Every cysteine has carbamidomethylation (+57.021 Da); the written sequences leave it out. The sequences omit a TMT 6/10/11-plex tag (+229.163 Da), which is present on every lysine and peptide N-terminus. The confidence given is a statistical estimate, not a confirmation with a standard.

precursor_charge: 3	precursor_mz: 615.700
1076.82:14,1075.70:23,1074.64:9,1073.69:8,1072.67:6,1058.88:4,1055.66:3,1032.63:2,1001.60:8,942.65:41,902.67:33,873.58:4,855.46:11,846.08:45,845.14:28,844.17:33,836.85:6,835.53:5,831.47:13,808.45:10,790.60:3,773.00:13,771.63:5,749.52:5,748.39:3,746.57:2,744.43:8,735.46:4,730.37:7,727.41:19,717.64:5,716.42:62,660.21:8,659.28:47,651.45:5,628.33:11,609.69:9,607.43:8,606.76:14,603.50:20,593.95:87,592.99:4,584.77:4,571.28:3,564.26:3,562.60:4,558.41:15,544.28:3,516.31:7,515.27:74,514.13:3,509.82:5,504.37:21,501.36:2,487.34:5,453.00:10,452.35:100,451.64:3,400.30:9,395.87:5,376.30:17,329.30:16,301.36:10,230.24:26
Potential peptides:
  AGWDAPDLGKK (99%)
Formula: C76[13C]12H140N17[15N]3O22 | Monoisotopic mass: 1844.0765 Da | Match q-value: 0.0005 | Organism: Paratrimastix pyriformis | Residues whose order the peaks leave open: P6-D7, G9-K10
Annotated peaks: 301.36 (b1); 376.30 (y1); 395.87 (y3 2+); 452.35 (y4 2+); 544.28 (b3); 558.41 (y6 2+); 593.95 (y7 2+); 651.45 (y8 2+); 659.28 (b4); 660.21 (b4 M+1); 730.37 (b5); 744.43 (y9 2+); 773.00 (y10 2+); 790.60 (y3); 942.65 (b7); 1055.66 (b8)

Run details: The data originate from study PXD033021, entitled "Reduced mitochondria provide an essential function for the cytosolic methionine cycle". This one is from Paratrimastix pyriformis. Sample details: material: cells; tmt channels: differential centrifugation subcellular fractions (LOPIT). Peptides were generated by digestion with trypsin. MS instrument: Orbitrap Fusion | fragmentation: CID. Fragments were measured at unit resolution, so match them within 0.5 m/z.